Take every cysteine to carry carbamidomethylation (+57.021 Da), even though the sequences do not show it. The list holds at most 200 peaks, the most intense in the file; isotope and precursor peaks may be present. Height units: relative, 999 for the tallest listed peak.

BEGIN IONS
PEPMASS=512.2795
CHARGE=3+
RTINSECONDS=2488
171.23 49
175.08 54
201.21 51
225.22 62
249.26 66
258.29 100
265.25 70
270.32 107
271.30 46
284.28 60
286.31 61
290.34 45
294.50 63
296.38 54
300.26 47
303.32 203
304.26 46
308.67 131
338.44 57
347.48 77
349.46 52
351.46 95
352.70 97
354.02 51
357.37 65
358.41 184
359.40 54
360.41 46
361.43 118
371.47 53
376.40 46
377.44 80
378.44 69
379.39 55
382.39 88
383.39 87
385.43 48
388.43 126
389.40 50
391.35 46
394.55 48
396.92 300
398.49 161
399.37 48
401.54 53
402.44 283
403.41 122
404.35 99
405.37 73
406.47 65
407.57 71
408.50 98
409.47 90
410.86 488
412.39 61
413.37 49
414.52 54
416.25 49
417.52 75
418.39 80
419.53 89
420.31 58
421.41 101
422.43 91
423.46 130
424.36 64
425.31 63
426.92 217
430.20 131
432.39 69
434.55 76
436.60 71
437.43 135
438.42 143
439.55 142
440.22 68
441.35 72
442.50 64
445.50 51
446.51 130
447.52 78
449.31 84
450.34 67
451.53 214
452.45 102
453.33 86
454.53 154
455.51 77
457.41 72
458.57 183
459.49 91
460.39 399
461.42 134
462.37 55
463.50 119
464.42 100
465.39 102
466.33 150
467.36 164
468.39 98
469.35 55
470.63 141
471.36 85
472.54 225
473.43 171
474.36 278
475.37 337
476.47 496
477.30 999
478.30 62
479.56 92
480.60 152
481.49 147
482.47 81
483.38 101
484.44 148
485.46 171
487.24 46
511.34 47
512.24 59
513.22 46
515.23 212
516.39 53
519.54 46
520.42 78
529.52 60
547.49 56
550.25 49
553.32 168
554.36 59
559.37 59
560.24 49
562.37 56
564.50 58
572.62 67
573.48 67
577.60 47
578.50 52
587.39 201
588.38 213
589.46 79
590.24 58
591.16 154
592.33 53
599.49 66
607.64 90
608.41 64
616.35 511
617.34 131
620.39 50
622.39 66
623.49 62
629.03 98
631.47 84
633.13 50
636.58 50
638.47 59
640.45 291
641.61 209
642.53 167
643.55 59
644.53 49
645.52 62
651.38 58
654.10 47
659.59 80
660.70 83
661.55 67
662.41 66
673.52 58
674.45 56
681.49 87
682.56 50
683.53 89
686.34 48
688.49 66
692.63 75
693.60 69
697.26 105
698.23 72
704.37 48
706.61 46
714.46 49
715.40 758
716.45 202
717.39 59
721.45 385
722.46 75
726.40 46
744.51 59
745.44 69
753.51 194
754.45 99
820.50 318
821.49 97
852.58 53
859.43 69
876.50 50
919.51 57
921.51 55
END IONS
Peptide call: SLHLGNVVVTPDQR
Match confidence: 0.99
Runners-up: n/a
Formula: C66H111N21O21; Precursor mass error: -6.3 ppm; Backbone bonds with an ion: 7 of 13; Protein match: Toluene tolerance protein (PP_4937, Q88D90); Protein positions: 135-148; Measured neutral mass: 1533.817 Da; Order not shown by the fragments: S1-L2, H3-N6, P11-D12, Q13-R14
Peak assignments: 303.32 [y2]; 515.23 [y4]; 616.35 [y5]; 715.40 [y6]; 201.21 [b2]; 622.39 [b6]; 721.45 [b7]; 361.43 [b7++]; 820.50 [b8]; 410.86 [b8++]; 460.39 [b9++]; 516.39 [y4 iso1]; 617.34 [y5 iso1]; 716.45 [y6 iso1]; 722.46 [b7 iso1]; 821.49 [b8 iso1]

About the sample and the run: Derived from Pseudomonas putida KT2440. Recorded for this sample: strain: KT2440; material: PHA granules; medium: M63 nitrogen-limited minimal medium with 15 mM sodium octanoate; time: 24 hours; extract: sucrose gradient granule isolation. The peptides come from proteins digested with trypsin. The mass spectrometer used was LTQ Orbitrap Velos, with CID as the fragmentation method. Fragment tolerance: 0.5 m/z.